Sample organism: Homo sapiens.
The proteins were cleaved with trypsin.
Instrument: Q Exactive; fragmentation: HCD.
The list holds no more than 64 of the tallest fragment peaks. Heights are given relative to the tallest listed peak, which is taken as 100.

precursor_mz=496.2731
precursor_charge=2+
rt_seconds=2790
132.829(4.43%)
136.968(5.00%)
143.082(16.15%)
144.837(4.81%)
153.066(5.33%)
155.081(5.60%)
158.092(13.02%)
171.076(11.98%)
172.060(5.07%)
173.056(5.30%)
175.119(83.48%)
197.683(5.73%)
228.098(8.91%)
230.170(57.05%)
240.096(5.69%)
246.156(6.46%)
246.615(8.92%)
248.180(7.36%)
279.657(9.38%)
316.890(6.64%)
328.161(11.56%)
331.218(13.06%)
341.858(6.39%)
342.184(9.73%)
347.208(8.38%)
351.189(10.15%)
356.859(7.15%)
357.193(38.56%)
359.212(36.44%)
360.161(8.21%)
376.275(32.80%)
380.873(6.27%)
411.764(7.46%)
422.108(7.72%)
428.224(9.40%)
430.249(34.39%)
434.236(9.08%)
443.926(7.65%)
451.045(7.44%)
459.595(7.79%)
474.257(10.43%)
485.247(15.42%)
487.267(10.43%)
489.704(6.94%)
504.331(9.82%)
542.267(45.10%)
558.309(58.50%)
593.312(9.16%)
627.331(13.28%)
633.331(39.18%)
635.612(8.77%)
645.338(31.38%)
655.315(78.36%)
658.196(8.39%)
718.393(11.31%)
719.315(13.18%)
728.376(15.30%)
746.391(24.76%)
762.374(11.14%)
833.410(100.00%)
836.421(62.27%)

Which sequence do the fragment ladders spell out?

The precursor ion (m/z 496.2731, charge 2+) has a neutral mass of 990.532 Da.

y ladder from the C-terminus, baseline water + proton = 19.018:
y1 175.119: +156.101 = R
y2 246.156: +71.037 = A
y3 347.208: +101.052 = T
y4 434.236: +87.028 = S
y6 633.331: +199.095 = a gap that may be A + Q (this step gives no order)
Going from the last y ion to the whole peptide (MH+): 358.21 = E with the terminal +229.16

b ladder, starting at 1.007 for a proton, read from the N-terminus:
b1 359.212: +358.205 = E with the terminal +229.16
b2 430.249: +71.037 = A
b3 558.309: +128.060 = Q
b4 645.338: +87.029 = S
b5 746.391: +101.053 = T
Between the last b ion and the whole peptide (MH+ - H2O): 227.14 = a gap that may be A + R, or L/I + N, or Q + V (this step gives no order)

Record: peptide [+229.1629]-EAQSTAR, matched; mass 990.530 Da, calculated.

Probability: 99%
Interpreted peaks: {"175.119": "y1", "558.309": "b3", "230.170": "whole tag", "633.331": "y6", "359.212": "b1", "430.249": "b2", "645.338": "b4", "746.391": "b5", "728.376": "b5-H2O", "627.331": "b4-H2O", "331.218": "a1", "158.092": "y1-NH3", "718.393": "a5", "487.267": "prec-H2O++", "434.236": "y4", "347.208": "y3", "246.156": "y2"}